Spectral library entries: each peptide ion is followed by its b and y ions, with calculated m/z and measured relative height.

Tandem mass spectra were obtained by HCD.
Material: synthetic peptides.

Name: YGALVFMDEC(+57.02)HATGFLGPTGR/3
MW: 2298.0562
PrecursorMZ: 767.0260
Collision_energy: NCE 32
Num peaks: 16
175.119 49 y1+
221.092 92 b2+
232.140 10 y2+
292.129 100 b3+
430.241 13 y4+
487.262 38 y5+
504.282 10 b5+
759.344 30 y14++
804.436 32 y8+
824.864 29 y15++
898.398 75 y16++
905.484 59 y9+
947.932 28 y17++
976.521 50 y10+
1004.474 12 y18++
1113.580 21 y11+

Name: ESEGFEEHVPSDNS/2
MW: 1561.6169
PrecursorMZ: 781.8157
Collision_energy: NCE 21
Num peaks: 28
217.082 10 b2+
220.093 26 y2+
335.120 6 y3+
346.124 9 b3+
403.146 4 b4+
422.152 7 y4+
519.205 100 y5+
550.214 10 b5+
571.243 2 b10++
580.746 2 y10++
609.257 6 y11++
618.273 11 y6+
672.273 8 b12++
673.778 25 y12++
679.257 6 b6+
717.294 7 y13++
729.294 40 b13++
808.300 3 b7+
884.374 18 y8+
945.358 6 b8+
1013.417 34 y9+
1044.427 59 b9+
1141.480 5 b10+
1160.485 9 y10+
1217.507 23 y11+
1228.512 7 b11+
1343.539 15 b12+
1346.550 5 y12+

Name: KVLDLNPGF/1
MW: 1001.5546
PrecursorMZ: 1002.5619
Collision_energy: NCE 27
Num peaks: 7
320.160 34 y3+
434.203 8 y4+
456.282 19 b4+
569.366 43 b5+
683.409 100 b6+
780.461 10 b7+
837.483 12 b8+

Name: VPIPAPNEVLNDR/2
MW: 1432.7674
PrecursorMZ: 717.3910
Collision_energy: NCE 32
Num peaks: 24
175.119 7 y1+
197.128 54 b2+
290.146 1 y2+
310.213 12 b3+
404.189 2 y3+
407.265 2 b4+
430.217 1 y7++
478.302 3 b5+
478.743 52 y8++
514.262 6 y9++
517.273 6 y4+
562.788 33 y10++
616.341 6 y5+
619.330 6 y11++
667.857 2 y12++
745.384 4 y6+
859.427 5 y7+
917.509 1 b9+
956.480 34 y8+
1027.517 9 y9+
1124.569 100 y10+
1237.654 10 y11+
1259.663 1 b12+
1334.706 2 y12+

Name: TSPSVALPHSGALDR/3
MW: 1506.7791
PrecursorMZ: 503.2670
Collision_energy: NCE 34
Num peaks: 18
175.119 92 y1+
189.087 26 b2+
266.148 16 y5++
373.172 4 b4+
378.193 21 y7++
403.230 7 y3+
426.720 83 y8++
483.262 12 y9++
518.780 24 y10++
531.289 19 y5+
568.315 22 y11++
611.831 31 y12++
618.321 50 y6+
660.357 14 y13++
755.379 18 y7+
852.432 100 y8+
965.516 7 y9+
1036.553 5 y10+

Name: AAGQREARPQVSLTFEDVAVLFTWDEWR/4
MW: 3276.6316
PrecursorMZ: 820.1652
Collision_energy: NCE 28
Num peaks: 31
175.119 20 y1+
361.198 11 y2+
490.241 8 y3+
520.235 3 y7++
581.304 6 b16+++
582.815 3 b11++
605.268 10 y4+
619.646 7 b17+++
626.331 4 b12++
652.669 6 b18+++
661.830 3 y10++
676.348 9 b19+++
682.873 9 b13++
684.342 6 b7+
733.397 21 b14++
791.347 22 y5+
806.931 20 b15++
871.453 11 b16++
892.395 24 y6+
928.966 100 b17++
937.496 22 b9+
978.500 16 b18++
1014.019 57 b19++
1039.463 38 y7+
1057.515 3 y17++
1063.553 22 b20++
1065.555 4 b10+
1120.095 9 b21++
1152.547 19 y8+
1251.616 6 y9+
1322.653 3 y10+

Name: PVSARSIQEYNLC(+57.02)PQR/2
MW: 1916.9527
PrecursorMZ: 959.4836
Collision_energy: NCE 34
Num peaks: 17
175.119 84 y1+
197.128 32 b2+
284.160 24 b3+
400.230 42 y3+
484.762 19 b9++
511.299 37 b5+
560.261 29 y4+
787.388 33 y6+
817.907 19 y13++
950.451 100 y7+
968.516 28 b9+
1079.494 28 y8+
1207.552 35 y9+
1245.622 26 b11+
1320.636 26 y10+
1407.669 40 y11+
1518.737 28 b13+

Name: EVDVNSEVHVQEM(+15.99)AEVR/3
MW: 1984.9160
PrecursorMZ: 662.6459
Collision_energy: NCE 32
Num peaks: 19
175.119 35 y1+
229.118 46 b2+
274.187 43 y2+
344.145 21 b3+
403.230 7 y3+
474.267 14 y4+
557.769 44 y9++
607.303 32 y10++
621.302 14 y5+
644.289 6 b6+
671.825 7 y11++
715.341 39 y12++
750.345 13 y6+
772.362 100 y13++
821.896 23 y14++
878.404 81 y7+
879.410 84 y15++
977.472 39 y8+
1114.531 36 y9+

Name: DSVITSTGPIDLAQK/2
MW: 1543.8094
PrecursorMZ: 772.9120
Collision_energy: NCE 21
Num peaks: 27
147.113 8 y1+
203.066 2 b2+
275.171 9 y2+
302.135 66 b3+
346.208 13 y3+
415.219 49 b4+
459.293 7 y4+
515.282 2 y10++
516.266 32 b5+
565.806 4 y11++
574.320 10 y5+
603.298 7 b6+
622.348 33 y12++
671.882 7 y13++
704.346 9 b7+
761.368 9 b8+
784.456 40 y7+
841.478 79 y8+
942.525 40 y9+
971.504 4 b10+
1029.557 56 y10+
1086.531 3 b11+
1130.605 100 y11+
1199.615 5 b12+
1243.689 21 y12+
1270.652 3 b13+
1398.711 4 b14+

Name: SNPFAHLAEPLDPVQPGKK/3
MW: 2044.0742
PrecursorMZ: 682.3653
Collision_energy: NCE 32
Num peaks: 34
147.113 12 y1+
202.082 38 b2+
275.208 3 y2+
299.135 2 b3+
332.229 2 y3+
377.235 44 y7++
384.195 6 b7++
429.282 67 y4+
434.748 8 y8++
484.235 2 b9++
517.241 2 b5+
532.762 9 b10++
539.816 18 y10++
557.341 12 y5+
654.299 8 b6+
656.409 9 y6+
753.462 100 y7+
764.928 5 y14++
767.383 24 b7+
800.446 4 y15++
838.421 12 b8+
868.489 40 y8+
873.981 3 y16++
885.944 3 b17++
922.507 29 y17++
967.463 39 b9+
981.573 8 y9+
1064.516 5 b10+
1078.625 19 y10+
1177.600 3 b11+
1207.668 3 y11+
1278.705 8 y12+
1292.627 7 b12+
1391.789 4 y13+

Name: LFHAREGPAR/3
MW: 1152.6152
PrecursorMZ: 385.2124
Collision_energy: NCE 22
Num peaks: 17
172.108 1 y3++
175.119 1 y1+
200.619 1 y4++
246.156 1 y2+
261.160 5 b2+
313.182 1 b5++
343.191 2 y6++
377.703 1 b6++
378.709 22 y7++
398.219 3 b3+
400.230 2 y4+
406.214 1 b7++
447.239 100 y8++
469.256 1 b4+
490.259 1 b9++
520.773 44 y9++
529.273 1 y5+

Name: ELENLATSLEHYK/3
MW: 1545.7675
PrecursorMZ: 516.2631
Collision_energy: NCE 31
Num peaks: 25
147.113 15 y1+
224.121 1 y3++
243.134 18 b2+
288.642 1 y4++
310.176 37 y2+
345.184 7 y5++
372.177 3 b3+
388.701 30 y6++
439.224 69 y7++
447.235 43 y3+
474.743 67 y8++
486.219 10 b4+
531.285 26 y9++
576.278 44 y4+
588.306 19 y10++
599.304 12 b5+
652.828 16 y11++
670.341 2 b6+
689.362 39 y5+
709.370 2 y12++
776.394 88 y6+
877.441 100 y7+
948.479 58 y8+
1061.563 8 y9+
1175.605 1 y10+

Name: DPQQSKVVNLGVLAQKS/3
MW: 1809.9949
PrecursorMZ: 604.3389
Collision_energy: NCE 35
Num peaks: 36
106.050 14 y1+
213.087 35 b2+
234.145 82 y2+
273.666 10 y5++
323.200 3 y6++
341.146 24 b3+
342.669 12 b6++
362.203 30 y3+
392.203 11 b7++
408.253 2 y8++
433.241 80 y4+
441.738 13 b8++
469.204 31 b4+
498.759 13 b9++
546.325 88 y5+
555.301 9 b10++
556.236 22 b5+
583.812 26 b11++
628.390 4 y12++
633.346 12 b12++
645.393 24 y6+
671.906 12 y13++
684.331 19 b6+
689.888 4 b13++
702.414 100 y7+
735.936 7 y14++
783.400 35 b7+
799.965 4 y15++
815.499 19 y8+
882.468 17 b8+
929.541 23 y9+
996.511 14 b9+
1028.610 7 y10+
1127.678 3 y11+
1166.616 5 b11+
1265.685 3 b12+